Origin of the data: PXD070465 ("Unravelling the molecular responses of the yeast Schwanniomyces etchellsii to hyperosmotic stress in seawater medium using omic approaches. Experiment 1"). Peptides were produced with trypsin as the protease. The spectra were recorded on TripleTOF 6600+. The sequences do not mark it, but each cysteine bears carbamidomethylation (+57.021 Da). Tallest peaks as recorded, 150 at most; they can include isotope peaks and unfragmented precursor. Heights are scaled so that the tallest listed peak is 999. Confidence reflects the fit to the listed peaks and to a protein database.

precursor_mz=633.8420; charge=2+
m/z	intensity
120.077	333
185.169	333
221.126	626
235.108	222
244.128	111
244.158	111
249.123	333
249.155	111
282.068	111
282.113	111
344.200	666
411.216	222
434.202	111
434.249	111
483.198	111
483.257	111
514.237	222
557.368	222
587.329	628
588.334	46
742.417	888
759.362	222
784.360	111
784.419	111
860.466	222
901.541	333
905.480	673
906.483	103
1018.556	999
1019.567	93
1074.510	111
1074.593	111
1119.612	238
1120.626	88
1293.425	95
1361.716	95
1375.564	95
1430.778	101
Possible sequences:
- FTLYFLAYTK, near certain, 99%
Formula: C65H91N11O15; Calculated mass: 1265.6696 Da; Precursor mass error: -0.1 ppm; Backbone bonds with an ion: 5 of 9; Residues whose order the peaks leave open: F5-A7, Y8-K10
Peak identities:
y8 1018.556
y6 742.417
y7 905.480
b3-H2O 344.200
a2 221.126
b2 249.123
y9 1119.612
int. AY 235.108
y3 411.216
y7 isotope 906.483
y8 isotope 1019.567